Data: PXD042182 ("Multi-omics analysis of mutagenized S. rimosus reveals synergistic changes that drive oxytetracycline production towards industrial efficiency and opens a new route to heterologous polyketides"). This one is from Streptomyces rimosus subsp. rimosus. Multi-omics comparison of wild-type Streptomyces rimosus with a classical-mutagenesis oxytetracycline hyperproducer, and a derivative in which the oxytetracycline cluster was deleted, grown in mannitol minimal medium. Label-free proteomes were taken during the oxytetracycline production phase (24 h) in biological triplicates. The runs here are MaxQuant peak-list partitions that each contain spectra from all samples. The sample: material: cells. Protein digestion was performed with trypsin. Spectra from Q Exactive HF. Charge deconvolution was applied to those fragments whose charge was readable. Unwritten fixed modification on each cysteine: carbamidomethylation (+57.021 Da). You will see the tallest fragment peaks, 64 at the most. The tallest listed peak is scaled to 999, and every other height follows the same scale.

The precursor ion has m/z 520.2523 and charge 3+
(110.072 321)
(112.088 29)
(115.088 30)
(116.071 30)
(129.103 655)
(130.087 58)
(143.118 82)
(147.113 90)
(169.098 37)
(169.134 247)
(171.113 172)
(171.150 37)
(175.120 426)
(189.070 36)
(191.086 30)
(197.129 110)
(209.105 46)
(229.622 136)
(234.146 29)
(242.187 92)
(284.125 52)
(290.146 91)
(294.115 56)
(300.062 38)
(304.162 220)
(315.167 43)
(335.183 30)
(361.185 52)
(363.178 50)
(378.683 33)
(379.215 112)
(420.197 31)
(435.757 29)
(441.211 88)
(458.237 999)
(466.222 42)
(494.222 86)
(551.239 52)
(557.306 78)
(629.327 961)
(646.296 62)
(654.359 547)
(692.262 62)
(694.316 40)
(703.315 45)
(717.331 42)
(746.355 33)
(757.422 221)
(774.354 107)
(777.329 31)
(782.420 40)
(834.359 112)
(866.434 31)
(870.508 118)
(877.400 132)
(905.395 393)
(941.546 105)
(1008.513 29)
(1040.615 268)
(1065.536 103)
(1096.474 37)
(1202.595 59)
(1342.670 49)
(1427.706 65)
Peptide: MGPAHGPEGAPVPADR, very high, 99%
Elemental formula: C66H103N21O21S
Monoisotopic mass: 1557.7358 Da
Error: -0.5 ppm
Matched intensity: 52%
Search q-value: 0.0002
Measured neutral mass: 1557.735 Da
Residues the ladder does not order: P3-A4, P7-E8
Ion assignments:
(110.072 321) "immonium H"
(112.088 29) "immonium R-NH3"
(115.088 30) "unknown"
(116.071 30) "unknown"
(129.103 655) "unknown"
(130.087 58) "unknown"
(143.118 82) "unknown"
(147.113 90) "unknown"
(169.098 37) "int. PA"
(169.134 247) "int. PV-CO"
(171.113 172) "unknown"
(171.150 37) "unknown"
(175.120 426) "y(1)+"
(189.070 36) "b(2)+"
(191.086 30) "unknown"
(197.129 110) "int. PV"
(209.105 46) "int. AH"
(229.622 136) "y(4)++"
(234.146 29) "unknown"
(242.187 92) "unknown"
(284.125 52) "int. GPE"
(290.146 91) "y(2)+"
(294.115 56) "unknown"
(300.062 38) "unknown"
(304.162 220) "unknown"
(315.167 43) "unknown"
(335.183 30) "unknown"
(361.185 52) "y(3)+"
(363.178 50) "int. GPAH"
(378.683 33) "unknown"
(379.215 112) "unknown"
(420.197 31) "unknown"
(435.757 29) "unknown"
(441.211 88) "y(4)-NH3+"
(458.237 999) "y(4)+"
(466.222 42) "a(5)+"
(494.222 86) "b(5)+"
(551.239 52) "b(6)+"
(557.306 78) "y(5)+"
(629.327 961) "unknown"
(646.296 62) "unknown"
(654.359 547) "y(6)+"
(692.262 62) "unknown"
(694.316 40) "unknown"
(703.315 45) "unknown"
(717.331 42) "unknown"
(746.355 33) "unknown"
(757.422 221) "unknown"
(774.354 107) "unknown"
(777.329 31) "unknown"
(782.420 40) "y(8)+"
(834.359 112) "b(9)+"
(866.434 31) "unknown"
(870.508 118) "unknown"
(877.400 132) "a(10)+"
(905.395 393) "b(10)+"
(941.546 105) "unknown"
(1008.513 29) "y(10)+"
(1040.615 268) "unknown"
(1065.536 103) "y(11)+"
(1096.474 37) "unknown"
(1202.595 59) "y(12)+"
(1342.670 49) "unknown"
(1427.706 65) "y(15)+"